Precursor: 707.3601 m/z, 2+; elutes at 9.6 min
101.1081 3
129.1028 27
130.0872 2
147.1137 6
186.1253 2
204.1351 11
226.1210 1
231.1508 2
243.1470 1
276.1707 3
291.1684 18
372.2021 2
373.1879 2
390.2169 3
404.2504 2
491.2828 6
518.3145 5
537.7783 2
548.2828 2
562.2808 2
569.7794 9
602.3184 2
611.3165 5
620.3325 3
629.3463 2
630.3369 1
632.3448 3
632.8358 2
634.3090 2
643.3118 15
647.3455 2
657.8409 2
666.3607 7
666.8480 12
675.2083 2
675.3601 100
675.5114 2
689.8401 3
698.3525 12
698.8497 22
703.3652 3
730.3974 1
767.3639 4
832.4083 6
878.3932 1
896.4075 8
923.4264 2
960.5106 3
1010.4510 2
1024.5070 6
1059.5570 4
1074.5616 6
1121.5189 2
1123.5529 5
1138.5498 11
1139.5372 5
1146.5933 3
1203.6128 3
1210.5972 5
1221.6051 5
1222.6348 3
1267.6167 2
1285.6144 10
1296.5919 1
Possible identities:
- KFNKEM(+15.99)ESLSGK | 99%
Mods: oxidation on M6
Elemental formula: C60H100N16O21S
Precursor mass error: +6.1 ppm
Matched intensity: 86%
Bonds covered: 11 of 11
Observed mass: 1412.706 Da
Order not shown by the fragments: none
Interpreted peaks:
* 101.1081 = a1
* 129.1028 = y1-H2O
* 130.0872 = y1-NH3
* 147.1137 = y1
* 186.1253 = y2-H2O
* 204.1351 = y2
* 243.1470 = int NK
* 276.1707 = b2
* 291.1684 = y3
* 372.2021 = b3-H2O
* 373.1879 = b3-NH3
* 390.2169 = b3
* 404.2504 = y4
* 491.2828 = y5
* 518.3145 = b4
* 537.7783 = y10-CH4SO²⁺
* 562.2808 = b9²⁺
* 569.7794 = y10²⁺
* 602.3184 = y6-H2O
* 611.3165 = y11-CH4SO²⁺
* 620.3325 = y6
* 629.3463 = b5-H2O
* 630.3369 = b5-NH3
* 634.3090 = b11²⁺
* 643.3118 = y11²⁺
* 647.3455 = b5
* 675.3601 = precursor-CH4SO²⁺
* 698.3525 = precursor-H2O²⁺
* 698.8497 = precursor-NH3²⁺
* 703.3652 = y7-CH4SO
* 730.3974 = b6-CH4SO
* 767.3639 = y7
* 832.4083 = y8-CH4SO
* 878.3932 = y8-H2O
* 896.4075 = y8
* 923.4264 = b7
* 960.5106 = y9-CH4SO
* 1010.4510 = b8
* 1024.5070 = y9
* 1059.5570 = b9-CH4SO
* 1121.5189 = y10-NH3
* 1123.5529 = b9
* 1138.5498 = y10
* 1146.5933 = b10-CH4SO
* 1203.6128 = b11-CH4SO
* 1210.5972 = b10
* 1267.6167 = b11
* 1285.6144 = y11

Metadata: Peptides were generated by digestion with trypsin. Instrument = Orbitrap Exploris 480; fragmentation = HCD.